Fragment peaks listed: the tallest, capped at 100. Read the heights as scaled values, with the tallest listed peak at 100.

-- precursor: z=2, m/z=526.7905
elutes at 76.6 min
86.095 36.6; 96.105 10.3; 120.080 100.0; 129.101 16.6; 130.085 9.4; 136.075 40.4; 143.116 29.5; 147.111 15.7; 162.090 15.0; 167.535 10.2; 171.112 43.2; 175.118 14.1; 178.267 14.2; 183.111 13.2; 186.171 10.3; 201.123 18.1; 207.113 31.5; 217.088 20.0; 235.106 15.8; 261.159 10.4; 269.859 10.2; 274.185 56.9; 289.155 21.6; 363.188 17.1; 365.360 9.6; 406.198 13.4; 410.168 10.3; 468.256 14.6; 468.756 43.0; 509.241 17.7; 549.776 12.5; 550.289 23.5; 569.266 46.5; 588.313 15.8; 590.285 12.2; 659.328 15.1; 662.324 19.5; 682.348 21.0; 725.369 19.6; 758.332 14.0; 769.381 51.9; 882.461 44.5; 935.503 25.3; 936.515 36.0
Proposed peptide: AVLSLYSSGR
Conf.: 0.99
Mods: none; Calculated monoisotopic mass: 1051.5662 Da; Share of listed intensity explained: 33%; Measured neutral mass: 1051.566 Da; Order taken from the database: A1-V2, S7-G9
Fragment assignments: 769.38 (y7), 569.27 (y5), 882.46 (y8), 171.11 (b2), 136.08 (imm(Y)), 86.10 (imm(L/I)), 143.12 (a2), 682.35 (y6), 175.12 (y1), 406.20 (y4)

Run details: The proteins had been digested by trypsin. Tandem mass spectra were obtained by HCD.